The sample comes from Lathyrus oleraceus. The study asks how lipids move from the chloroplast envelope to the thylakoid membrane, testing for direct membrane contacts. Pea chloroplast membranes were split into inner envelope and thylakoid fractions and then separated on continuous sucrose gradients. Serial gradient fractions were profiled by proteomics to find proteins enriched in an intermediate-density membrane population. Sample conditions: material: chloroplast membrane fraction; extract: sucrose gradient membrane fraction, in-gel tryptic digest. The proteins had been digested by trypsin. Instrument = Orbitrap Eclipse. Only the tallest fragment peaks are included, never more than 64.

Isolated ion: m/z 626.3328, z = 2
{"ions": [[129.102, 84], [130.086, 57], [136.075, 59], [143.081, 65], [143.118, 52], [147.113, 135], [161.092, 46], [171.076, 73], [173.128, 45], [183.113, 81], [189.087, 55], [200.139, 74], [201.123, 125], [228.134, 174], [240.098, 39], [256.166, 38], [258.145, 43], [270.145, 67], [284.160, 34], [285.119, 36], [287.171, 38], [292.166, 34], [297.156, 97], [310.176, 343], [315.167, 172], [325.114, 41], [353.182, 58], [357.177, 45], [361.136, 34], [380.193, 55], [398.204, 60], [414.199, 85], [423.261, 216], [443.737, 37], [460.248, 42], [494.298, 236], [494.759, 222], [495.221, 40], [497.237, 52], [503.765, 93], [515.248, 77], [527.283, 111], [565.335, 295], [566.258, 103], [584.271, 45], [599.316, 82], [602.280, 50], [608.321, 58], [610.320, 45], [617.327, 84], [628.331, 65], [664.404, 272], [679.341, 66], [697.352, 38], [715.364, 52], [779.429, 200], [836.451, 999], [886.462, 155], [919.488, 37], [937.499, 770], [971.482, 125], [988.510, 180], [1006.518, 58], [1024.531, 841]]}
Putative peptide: GGLSTGDVAALYK (high, 99%)
Formula: C55H90N14O19; Calculated monoisotopic mass: 1250.6507 Da; Intensity explained: 75%; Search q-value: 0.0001; Neutral mass: 1250.651 Da; Order not shown by the fragments: G1-L3
Labelled peaks: 147.113 is y1+, 310.176 is y2+, 423.261 is y3+, 494.298 is y4+, 565.335 is y5+, 664.404 is y6+, 779.429 is y7+, 836.451 is y8+, 937.499 is y9+, 1024.531 is y10+, 228.134 is b3+, 315.167 is b4+, 129.102 is y1-H2O+, 130.086 is y1-NH3+, 292.166 is y2-H2O+, 919.488 is y9-H2O+, 460.248 is y9-H2O++, 1006.518 is y10-H2O+, 503.765 is y10-H2O++, 297.156 is b4-H2O+, 398.204 is b5-H2O+, 200.139 is a3+, 287.171 is a4+, 617.327 is precursor-H2O++, 143.081 is int. AA, 161.092 is int. ST-CO, 171.076 is int. ST-H2O, 173.128 is int. LS-CO, 183.113 is int. LS-H2O, 189.087 is int. ST, 201.123 is int. LS, 256.166 is int. AAL, 258.145 is int. GLS, 357.177 is int. DVAA, 361.136 is int. STGD, 136.075 is immonium Y